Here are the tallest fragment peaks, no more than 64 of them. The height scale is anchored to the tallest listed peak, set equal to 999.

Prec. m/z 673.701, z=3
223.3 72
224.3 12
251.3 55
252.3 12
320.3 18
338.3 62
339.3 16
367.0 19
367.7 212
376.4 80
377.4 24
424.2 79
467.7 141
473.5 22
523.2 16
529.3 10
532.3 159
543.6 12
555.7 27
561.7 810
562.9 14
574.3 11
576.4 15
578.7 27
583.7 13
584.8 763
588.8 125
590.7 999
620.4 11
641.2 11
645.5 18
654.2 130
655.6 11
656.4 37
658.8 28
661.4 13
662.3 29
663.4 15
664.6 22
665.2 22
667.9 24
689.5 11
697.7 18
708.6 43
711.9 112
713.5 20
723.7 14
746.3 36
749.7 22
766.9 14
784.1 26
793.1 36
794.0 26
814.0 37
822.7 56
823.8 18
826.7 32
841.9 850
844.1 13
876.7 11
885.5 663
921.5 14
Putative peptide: SYSPYDMLESIK(tmt)K(tmt) (confidence 0.99)
Chemical formula: C86[13C]8H149N17[15N]2O27S
Matched intensity: 73%
Bond coverage: 10 of 12
Neutral mass: 2018.081 Da
Order not shown by the fragments: S1-Y2, S10-I11
Interpreted peaks:
y1	376.4
y2^2	367.7
y4^2	467.7
y5^2	532.3
y6^2	588.8
y7^2	654.2
y8^2	711.9
y9^2	793.1
y10^2	841.9
y10^3	561.7
y11^2	885.5
y11^3	590.7
b2	251.3
b3	338.3
b12^2	822.7
a2	223.3
y1 iso1	377.4

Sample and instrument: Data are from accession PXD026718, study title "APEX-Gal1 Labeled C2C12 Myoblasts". The sample is from Mus musculus. Sample details: strain: C2C12; material: myoblast cells; treatment: APEX-galectin-1 proximity labeling; extract: streptavidin enrichment of biotinylated proteins. Proteins were subjected to digestion with trypsin. Run on Orbitrap Fusion, fragmented with CID. Fragments were measured at unit resolution, so match them within 0.5 m/z.